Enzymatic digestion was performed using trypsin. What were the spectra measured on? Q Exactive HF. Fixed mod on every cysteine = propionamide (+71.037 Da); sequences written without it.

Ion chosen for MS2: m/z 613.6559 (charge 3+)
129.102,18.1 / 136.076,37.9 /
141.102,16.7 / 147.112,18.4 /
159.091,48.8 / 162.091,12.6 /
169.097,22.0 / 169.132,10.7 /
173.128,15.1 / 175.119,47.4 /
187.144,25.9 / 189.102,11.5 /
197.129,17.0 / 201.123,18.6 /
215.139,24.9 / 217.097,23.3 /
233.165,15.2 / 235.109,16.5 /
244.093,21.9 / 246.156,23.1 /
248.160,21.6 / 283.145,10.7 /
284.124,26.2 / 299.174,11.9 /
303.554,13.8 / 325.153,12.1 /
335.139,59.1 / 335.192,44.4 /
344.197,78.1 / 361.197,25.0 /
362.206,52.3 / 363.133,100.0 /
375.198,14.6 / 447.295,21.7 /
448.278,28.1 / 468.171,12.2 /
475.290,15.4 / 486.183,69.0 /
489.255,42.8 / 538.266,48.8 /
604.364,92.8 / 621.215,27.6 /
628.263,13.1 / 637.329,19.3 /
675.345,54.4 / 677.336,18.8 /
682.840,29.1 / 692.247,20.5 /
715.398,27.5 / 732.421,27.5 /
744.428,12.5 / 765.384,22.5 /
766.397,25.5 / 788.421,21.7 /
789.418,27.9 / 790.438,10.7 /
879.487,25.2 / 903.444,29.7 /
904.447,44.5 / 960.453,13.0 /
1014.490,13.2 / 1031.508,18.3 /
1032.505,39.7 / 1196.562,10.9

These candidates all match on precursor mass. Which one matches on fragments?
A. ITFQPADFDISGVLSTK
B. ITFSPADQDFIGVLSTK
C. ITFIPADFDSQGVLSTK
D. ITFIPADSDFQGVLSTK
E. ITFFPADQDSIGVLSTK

ITFIPADSDFQGVLSTK, option D. Matched fragment ions of the b and y series: 8 for A, 7 for B, 11 for C, 13 for D and 7 for E.

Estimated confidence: 0.99
Identified fragments: 147.11 (y1); 248.16 (y2); 335.19 (y3); 448.28 (y4); 604.36 (y6); 732.42 (y7); 879.49 (y8); 1196.56 (y11); 682.84 (y13 2+); 215.14 (b2); 362.21 (b3); 475.29 (b4); 960.45 (b9); 129.10 (y1-H2O); 715.40 (y7-NH3); 489.26 (y9-NH3 2+); 197.13 (b2-H2O); 344.20 (b3-H2O); 187.14 (a2); 447.30 (a4); 284.12 (internal PAD); 486.18 (internal PADSD)
Another precursor seems to contribute: M[Oxidation]TDQEAIQDLWQWR/3 at m/z 612.62, with 175.12 (y1); 361.20 (y2); 621.22 (b5); 788.42 (y5); 903.44 (y6); 1031.51 (y7)